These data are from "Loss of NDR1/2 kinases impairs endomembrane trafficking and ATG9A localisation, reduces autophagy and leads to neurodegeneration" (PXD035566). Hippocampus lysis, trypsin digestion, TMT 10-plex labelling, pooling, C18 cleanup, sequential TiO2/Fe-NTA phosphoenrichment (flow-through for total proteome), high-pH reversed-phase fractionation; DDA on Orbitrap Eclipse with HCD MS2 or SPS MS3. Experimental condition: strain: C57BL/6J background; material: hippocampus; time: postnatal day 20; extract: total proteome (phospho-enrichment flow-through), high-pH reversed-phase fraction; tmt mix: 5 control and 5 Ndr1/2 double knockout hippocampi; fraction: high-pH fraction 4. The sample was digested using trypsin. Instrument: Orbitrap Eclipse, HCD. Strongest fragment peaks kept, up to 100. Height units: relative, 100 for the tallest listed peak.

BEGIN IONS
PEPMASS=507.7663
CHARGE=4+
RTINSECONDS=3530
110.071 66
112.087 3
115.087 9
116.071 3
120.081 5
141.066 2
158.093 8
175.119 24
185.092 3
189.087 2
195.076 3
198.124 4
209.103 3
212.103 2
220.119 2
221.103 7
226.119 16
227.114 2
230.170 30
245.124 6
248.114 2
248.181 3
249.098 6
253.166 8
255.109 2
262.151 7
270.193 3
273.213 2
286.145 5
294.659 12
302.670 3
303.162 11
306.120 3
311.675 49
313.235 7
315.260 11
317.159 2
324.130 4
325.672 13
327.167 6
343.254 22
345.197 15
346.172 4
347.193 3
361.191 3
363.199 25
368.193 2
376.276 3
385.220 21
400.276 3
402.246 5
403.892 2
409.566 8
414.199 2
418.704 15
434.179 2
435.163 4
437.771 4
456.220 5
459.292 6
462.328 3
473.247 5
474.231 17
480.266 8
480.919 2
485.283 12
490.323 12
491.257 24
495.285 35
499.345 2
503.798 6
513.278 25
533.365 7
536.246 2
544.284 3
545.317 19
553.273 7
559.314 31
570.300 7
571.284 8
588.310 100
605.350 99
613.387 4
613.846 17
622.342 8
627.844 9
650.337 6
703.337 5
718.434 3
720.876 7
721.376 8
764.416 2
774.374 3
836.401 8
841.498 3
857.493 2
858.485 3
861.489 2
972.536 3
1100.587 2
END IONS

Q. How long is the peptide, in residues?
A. It contains 15 residues.

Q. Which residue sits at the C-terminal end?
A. Arginine, written R.

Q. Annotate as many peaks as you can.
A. 175.119 y1 +R, 262.151 y2 +S, 363.199 y3 +T, 491.257 y4 +Q, 588.310 y5 +P, 294.659 y5(2+), 703.337 y6 +D, 774.374 y7 +A, 456.220 y8(2+) +H, 343.254 b1 +[+229.1629]-L, 490.323 b2 +F, 605.350 b3 +D, 718.434 b4 +L, 437.771 b5(2+) +R, 495.285 b6(2+) +D, 559.314 b7(2+) +Q, 627.844 b8(2+) +H, 720.876 b10(2+) +AD, 480.919 b10(3+), 158.093 y1-NH3, 245.124 y2-NH3, 346.172 y3-NH3, 473.247 y4-H2O, 474.231 y4-NH3, 570.300 y5-H2O, 571.284 y5-NH3, 286.145 y5-NH3(2+), 972.536 b6-NH3, 1100.587 b7-NH3, 315.260 a1, 462.328 a2, 189.087 internal TS, 198.124 internal PQ-CO, 209.103 internal HA, 226.119 internal PQ, 270.193 internal LR, 324.130 internal HAD, 327.167 internal PQT, 385.220 internal DLR, 414.199 internal PQTS, 513.278 internal LRDQ, 110.071 imm. H, 112.087 imm. R-NH3, 120.081 imm. F, 230.170 tag ion, 721.376 b10(2+)+i

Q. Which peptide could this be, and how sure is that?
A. [+229.1629]-LFDLRDQHADPQTSR
Confidence: almost certain

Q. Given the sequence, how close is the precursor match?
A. We calculate m/z 507.7670, so the error is -1.3 ppm.

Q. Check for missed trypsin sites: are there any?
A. Yes, 1; the enzyme did not cut after R5.

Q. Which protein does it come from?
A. RasGAP-activating-like protein 1 (Rasal1, Q9Z268), residues 482 to 496.

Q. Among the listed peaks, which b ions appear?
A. b1, b2, b3, b4, b5, b6, b7, b8 and b10.